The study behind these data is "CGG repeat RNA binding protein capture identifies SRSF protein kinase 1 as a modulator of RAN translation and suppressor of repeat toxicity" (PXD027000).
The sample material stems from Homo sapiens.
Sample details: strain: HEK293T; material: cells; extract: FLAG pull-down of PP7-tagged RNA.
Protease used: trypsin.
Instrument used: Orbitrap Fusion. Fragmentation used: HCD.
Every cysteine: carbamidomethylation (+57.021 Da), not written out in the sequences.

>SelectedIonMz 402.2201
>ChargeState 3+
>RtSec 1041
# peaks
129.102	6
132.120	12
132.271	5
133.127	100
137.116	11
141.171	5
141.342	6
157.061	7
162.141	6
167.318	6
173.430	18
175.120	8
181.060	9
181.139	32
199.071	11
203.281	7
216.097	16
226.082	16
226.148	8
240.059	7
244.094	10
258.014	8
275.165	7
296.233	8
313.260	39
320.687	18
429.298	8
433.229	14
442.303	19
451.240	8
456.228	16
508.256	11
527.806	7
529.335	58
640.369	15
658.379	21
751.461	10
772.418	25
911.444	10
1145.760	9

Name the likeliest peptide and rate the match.
GK(+4)NENESEK(+4)R(+6)
Certainty: 99%

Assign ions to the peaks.
181.14 -> y1+ | 313.26 -> y2+ | 442.30 -> y3+ | 529.34 -> y4+ | 658.38 -> y5+ | 772.42 -> y6+ | 451.24 -> y7++ | 508.26 -> y8++ | 433.23 -> b4+ | 296.23 -> y2-NH3+ | 640.37 -> y5-H2O+ | 320.69 -> y5-H2O++ | 216.10 -> internal-NE-CO | 226.08 -> internal-NE-H2O | 244.09 -> internal-NE

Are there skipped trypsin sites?
None present.